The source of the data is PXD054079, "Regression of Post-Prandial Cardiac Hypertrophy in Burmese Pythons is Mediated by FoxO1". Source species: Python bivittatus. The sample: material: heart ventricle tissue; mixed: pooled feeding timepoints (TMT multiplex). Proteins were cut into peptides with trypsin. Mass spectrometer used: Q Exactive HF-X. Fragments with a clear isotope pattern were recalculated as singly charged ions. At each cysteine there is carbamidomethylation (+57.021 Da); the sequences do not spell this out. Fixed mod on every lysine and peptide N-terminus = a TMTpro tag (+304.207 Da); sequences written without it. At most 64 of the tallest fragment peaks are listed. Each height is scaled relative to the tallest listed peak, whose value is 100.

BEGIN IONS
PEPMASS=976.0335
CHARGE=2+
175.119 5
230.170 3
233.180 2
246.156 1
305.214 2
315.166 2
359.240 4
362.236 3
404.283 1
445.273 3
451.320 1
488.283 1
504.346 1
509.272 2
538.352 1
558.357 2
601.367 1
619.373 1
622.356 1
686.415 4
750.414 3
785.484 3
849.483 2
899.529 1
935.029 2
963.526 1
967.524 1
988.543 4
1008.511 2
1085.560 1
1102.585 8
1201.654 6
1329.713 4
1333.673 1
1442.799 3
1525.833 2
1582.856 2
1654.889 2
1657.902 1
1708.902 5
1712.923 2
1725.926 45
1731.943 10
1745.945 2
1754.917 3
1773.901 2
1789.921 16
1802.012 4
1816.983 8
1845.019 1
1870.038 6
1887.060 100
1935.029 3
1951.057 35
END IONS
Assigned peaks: 175.119 (y1), 246.156 (y2), 359.240 (y3), 488.283 (y4), 601.367 (y5), 988.543 (y10), 1102.585 (y11), 1201.654 (y12), 1329.713 (y13), 1442.799 (y14), 362.236 (b1), 509.272 (b2), 622.356 (b3), 750.414 (b4), 849.483 (b5), 963.526 (b6), 1085.560 (y11-NH3), 1525.833 (y15-CH4SO), 445.273 (b2-CH4SO), 558.357 (b3-CH4SO), 686.415 (b4-CH4SO), 785.484 (b5-CH4SO), 899.529 (b6-CH4SO), 1333.673 (b11-NH3), 967.524 (parent-NH3 2+), 1951.057 (parent), 305.214 (tag ion)
Assignment: GM[Oxidation]LQVNSGGSVLELAR, almost certain, 99%
Modifications: oxidation on M2; Formula: C76[13C]7H144N22[15N]2O27S; Cleavages seen: 11 of 15; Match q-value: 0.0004; Source protein: Complement C1q subcomponent subunit A (C1QA, A0A9F5MVI8); Organism: Python bivittatus; Neutral mass: 1950.052 Da; Residues whose order the peaks leave open: S7-V11